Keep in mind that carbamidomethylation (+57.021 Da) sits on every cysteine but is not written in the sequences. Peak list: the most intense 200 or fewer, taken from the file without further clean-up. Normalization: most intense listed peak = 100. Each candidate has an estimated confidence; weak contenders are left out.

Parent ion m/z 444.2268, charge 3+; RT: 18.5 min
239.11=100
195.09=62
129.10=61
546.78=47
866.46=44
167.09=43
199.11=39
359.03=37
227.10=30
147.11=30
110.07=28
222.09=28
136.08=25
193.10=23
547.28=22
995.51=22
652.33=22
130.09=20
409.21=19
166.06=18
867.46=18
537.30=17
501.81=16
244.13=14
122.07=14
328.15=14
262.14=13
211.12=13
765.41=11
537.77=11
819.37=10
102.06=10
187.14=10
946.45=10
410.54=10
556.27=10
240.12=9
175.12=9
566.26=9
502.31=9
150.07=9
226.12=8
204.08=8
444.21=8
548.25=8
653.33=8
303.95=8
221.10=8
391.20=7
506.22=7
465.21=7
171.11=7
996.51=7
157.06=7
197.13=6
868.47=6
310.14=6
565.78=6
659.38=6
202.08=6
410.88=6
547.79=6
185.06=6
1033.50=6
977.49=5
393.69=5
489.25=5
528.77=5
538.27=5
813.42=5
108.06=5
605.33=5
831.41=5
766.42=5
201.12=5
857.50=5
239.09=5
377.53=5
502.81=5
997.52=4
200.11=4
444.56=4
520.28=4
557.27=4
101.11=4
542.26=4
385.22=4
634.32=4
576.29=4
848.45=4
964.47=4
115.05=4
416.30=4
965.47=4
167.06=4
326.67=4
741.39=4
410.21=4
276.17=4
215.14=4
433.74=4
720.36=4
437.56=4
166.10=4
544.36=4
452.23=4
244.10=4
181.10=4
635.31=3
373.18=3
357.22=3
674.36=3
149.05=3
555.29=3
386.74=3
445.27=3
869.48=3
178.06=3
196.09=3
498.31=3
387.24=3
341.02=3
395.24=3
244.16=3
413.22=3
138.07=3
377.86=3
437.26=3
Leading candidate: THPETLDKFDK
Reliability: high, 99%
Molecular formula: C59H91N15O20 | Theoretical neutral mass: 1329.6565 Da | Precursor mass error: +1.6 ppm | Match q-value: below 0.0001 | Source protein: Myoglobin (Mb, P04247) | Protein's organism: Mus musculus | Residues whose order the peaks leave open: none
Matched peaks: 101.11 (imm(K)) | 102.06 (imm(E)) | 110.07 (imm(H)) | 129.10 (y1-H2O) | 130.09 (y1-NH3) | 147.11 (y1) | 211.12 (a2) | 221.10 (b2-H2O) | 239.11 (b2) | 240.12 (b2 iso1) | 244.13 (y2-H2O) | 262.14 (y2) | 310.14 (int PET-H2O) | 326.67 (y5++) | 328.15 (int PET) | 391.20 (y3-H2O) | 409.21 (y3) | 410.21 (y3 iso1) | 410.54 (y10+++) | 410.88 (y10+++ iso1) | 433.74 (y7++) | 465.21 (b4) | 489.25 (y8-H2O++) | 506.22 (int DKFD) | 520.28 (y4-NH3) | 537.30 (y4) | 537.77 (y9-H2O++) | 546.78 (y9++) | 547.28 (y9++ iso1) | 547.79 (y9++ iso2) | 548.25 (b5-H2O) | 556.27 (int PETLD) | 557.27 (int PETLD iso1) | 566.26 (b5) | 634.32 (y5-H2O) | 635.31 (y5-H2O iso1) | 652.33 (y5) | 653.33 (y5 iso1) | 765.41 (y6) | 848.45 (y7-H2O) | 866.46 (y7) | 867.46 (y7 iso1) | 868.47 (y7 iso2) | 869.48 (y7 iso3) | 977.49 (y8-H2O) | 995.51 (y8) | 996.51 (y8 iso1)

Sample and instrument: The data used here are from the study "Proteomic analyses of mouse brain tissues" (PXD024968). Organism of origin: Mus musculus. Proteins were cut into peptides with trypsin. Spectra were recorded on Q Exactive HF using HCD fragmentation.